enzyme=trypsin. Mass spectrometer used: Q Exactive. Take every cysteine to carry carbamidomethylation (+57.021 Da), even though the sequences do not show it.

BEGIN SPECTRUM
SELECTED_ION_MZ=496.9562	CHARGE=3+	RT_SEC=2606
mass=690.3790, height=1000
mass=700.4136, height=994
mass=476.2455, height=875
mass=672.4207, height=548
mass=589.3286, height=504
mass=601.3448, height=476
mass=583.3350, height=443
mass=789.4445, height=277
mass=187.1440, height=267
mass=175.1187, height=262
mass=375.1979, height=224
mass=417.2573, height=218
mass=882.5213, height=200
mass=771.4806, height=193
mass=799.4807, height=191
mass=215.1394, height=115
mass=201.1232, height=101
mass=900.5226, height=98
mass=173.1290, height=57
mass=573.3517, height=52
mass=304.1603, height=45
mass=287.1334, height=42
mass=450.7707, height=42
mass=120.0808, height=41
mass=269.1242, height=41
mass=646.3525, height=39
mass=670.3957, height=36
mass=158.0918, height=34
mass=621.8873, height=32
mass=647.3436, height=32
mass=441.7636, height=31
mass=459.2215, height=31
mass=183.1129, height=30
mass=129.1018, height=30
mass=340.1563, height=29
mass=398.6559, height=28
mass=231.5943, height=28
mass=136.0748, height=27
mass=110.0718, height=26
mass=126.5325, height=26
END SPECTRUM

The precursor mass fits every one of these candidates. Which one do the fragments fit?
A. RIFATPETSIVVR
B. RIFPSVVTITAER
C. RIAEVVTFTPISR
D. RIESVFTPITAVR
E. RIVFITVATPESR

B
Counting the matched b and y ions gives 3 for A, 13 for B, 1 for C, 1 for D and 1 for E.

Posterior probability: 99%
Labelled peaks: 120.0808 [imm. F] | 158.0918 [y1-NH3] | 173.1290 [int VT-CO] | 175.1187 [y1] | 183.1129 [int VT-H2O] | 187.1440 [int TI-CO] | 201.1232 [int VT] | 215.1394 [int TI] | 287.1334 [y2-NH3] | 304.1603 [y2] | 375.1979 [y3] | 417.2573 [b3] | 441.7636 [b8-H2O++] | 450.7707 [b8++] | 459.2215 [y4-NH3] | 476.2455 [y4] | 573.3517 [a5] | 583.3350 [b5-H2O] | 589.3286 [y5] | 601.3448 [b5] | 672.4207 [a6] | 690.3790 [y6] | 700.4136 [b6] | 771.4806 [a7] | 789.4445 [y7] | 799.4807 [b7] | 882.5213 [b8-H2O] | 900.5226 [b8]